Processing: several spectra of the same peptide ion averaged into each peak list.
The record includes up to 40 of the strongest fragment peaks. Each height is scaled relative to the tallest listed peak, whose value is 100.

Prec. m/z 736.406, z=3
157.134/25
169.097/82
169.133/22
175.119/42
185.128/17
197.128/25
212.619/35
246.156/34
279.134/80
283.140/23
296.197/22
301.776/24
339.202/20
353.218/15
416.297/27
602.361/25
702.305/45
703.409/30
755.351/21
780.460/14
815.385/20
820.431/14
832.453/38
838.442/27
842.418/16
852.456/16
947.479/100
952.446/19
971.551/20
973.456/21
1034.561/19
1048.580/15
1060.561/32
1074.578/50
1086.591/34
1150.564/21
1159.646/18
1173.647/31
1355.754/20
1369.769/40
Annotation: y1 175.119 | y3 416.297 | y5 602.361 | y6 703.409 | y7 832.453 | y8 947.479 | y9 1074.578 | y10 1173.647 | y12 1369.769 | b2 169.097 | b4 339.202 | b10 838.442 | b12 1034.561 | b10-H2O 820.431 | int AI-CO 157.134 | int PV-CO 169.133 | int AI 185.128 | int PV 197.128 | int PVV 296.197
Best match: PAIGVGAGNTPVVI[+14.0157]DETADIKR
Est. probability: 99%
Formula: C96H163N27O32 | Monoisotopic mass: 2206.1957 Da | Cleavages seen: 11 of 21 | Source protein: Bifunctional aldehyde-alcohol dehydrogenase AdhE (adhE, P0A9Q7) | Location: 208-229 | Stretches of unproven order: P1-A2, I3-G4, V5-T10, P11-V12, A18-D19, I20-K21

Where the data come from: organism=Escherichia coli. Acquired with HCD fragmentation.